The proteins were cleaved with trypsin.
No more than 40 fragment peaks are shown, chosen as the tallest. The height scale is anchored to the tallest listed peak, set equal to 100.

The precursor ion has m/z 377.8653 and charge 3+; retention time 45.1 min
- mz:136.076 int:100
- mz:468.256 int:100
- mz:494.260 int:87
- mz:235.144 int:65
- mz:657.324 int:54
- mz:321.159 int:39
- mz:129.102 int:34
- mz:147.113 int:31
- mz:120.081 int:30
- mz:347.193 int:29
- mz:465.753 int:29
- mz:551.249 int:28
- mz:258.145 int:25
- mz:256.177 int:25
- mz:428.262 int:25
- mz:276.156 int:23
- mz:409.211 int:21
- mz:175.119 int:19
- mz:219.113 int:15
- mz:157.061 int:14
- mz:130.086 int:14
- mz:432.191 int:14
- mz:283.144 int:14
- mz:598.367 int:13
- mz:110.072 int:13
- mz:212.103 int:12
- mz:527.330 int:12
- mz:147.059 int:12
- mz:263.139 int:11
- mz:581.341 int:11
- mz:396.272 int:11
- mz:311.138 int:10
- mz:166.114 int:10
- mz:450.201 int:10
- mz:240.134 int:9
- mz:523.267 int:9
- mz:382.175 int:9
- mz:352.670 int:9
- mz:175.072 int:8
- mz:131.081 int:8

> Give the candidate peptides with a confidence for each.
RVPDITEC(+71.04)K (0.90)

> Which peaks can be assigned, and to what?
{"120.081": "b2-NH3^2", "129.102": "y1-H2O", "130.086": "y1-NH3", "147.113": "y1", "256.177": "b2", "321.159": "y2", "432.191": "y3-H2O", "450.201": "y3", "468.256": "b4", "551.249": "y4", "581.341": "b5"}

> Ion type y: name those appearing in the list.
y1, y2, y3 and y4.

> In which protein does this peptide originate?
NADH dehydrogenase [ubiquinone] 1 beta subcomplex subunit 10 (Ndufb10, Q9DCS9), residues 70 to 78.

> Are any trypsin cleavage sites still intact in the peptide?
Yes; the enzyme missed 1, after R1.